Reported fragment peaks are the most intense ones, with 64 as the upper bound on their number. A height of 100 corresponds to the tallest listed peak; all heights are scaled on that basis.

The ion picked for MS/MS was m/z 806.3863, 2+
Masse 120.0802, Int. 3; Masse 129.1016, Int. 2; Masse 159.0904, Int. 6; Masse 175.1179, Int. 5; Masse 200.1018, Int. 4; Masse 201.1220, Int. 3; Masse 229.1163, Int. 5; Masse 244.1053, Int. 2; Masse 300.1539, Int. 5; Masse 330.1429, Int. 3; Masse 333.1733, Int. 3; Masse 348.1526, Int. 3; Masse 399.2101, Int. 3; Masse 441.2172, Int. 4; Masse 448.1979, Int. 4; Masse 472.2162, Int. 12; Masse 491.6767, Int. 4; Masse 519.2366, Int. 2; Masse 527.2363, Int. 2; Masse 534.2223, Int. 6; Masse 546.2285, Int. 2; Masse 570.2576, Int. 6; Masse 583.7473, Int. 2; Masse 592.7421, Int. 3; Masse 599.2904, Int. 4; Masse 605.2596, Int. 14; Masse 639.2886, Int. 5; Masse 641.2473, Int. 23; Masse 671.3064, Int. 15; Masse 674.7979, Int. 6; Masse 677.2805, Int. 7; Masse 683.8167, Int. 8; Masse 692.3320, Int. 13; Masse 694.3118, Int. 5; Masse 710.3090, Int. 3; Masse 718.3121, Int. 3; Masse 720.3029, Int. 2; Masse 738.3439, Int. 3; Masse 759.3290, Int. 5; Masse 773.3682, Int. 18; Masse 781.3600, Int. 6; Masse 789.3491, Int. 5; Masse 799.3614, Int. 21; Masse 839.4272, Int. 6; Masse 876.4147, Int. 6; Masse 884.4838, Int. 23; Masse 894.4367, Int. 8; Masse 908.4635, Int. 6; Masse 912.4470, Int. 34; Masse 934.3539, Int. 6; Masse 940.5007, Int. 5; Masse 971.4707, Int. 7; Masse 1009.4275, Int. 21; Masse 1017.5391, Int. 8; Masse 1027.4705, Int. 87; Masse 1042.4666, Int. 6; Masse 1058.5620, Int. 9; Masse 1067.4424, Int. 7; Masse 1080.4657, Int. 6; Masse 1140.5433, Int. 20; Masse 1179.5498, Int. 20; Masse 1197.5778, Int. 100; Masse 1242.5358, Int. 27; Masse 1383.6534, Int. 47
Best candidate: VEWGIDLQTEHER
Certainty: very strong
Runners-up: none found
Modifications: none
Molecular formula: C70H106N20O24
Precursor error: -6.7 ppm
Intensity explained: 56%
Bond coverage: 10 of 12
Stretches of unproven order: V1-E2, H11-E12
Explained peaks: 175.12: y1+ | 441.22: y3+ | 570.26: y4+ | 671.31: y5+ | 799.36: y6+ | 912.45: y7+ | 1027.47: y8+ | 1140.54: y9+ | 1197.58: y10+ | 599.29: y10++ | 1383.65: y11+ | 692.33: y11++ | 229.12: b2+ | 472.22: b4+ | 781.36: y6-H2O+ | 894.44: y7-H2O+ | 683.82: y11-NH3++ | 201.12: a2+ | 244.11: WG internal | 159.09: imm W

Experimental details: Sampled organism(s): Polytomella sp. SAG 198.80. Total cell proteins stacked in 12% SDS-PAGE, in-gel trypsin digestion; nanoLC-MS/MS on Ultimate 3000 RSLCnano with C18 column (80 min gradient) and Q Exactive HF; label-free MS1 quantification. Sample conditions: strain: SAG 198.80; material: cells; medium: HAP medium with acetate (1 gC/L); time: exponential growth phase. The peptides result from digestion with trypsin. The instrument in this experiment was Q Exactive HF.